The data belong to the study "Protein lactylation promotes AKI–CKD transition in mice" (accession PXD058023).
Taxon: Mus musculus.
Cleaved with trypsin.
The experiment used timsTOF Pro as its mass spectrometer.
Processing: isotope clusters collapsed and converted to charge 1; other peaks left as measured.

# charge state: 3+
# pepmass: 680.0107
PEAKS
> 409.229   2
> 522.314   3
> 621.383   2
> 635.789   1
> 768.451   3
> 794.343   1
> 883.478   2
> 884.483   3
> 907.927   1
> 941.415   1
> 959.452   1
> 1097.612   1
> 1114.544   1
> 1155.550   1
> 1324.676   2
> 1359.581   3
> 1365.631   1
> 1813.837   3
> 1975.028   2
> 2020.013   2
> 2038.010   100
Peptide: M(+15.99)ERPYTFK(+86.04)DFVLHPR
Match confidence: 40%
Fragment assignments: 409.229: y3, 522.314: y4, 621.383: y5, 635.789: b9^2, 768.451: y6, 794.343: b6, 883.478: y7, 941.415: b7, 1097.612: y8, 1155.550: b8, 2038.010: precursor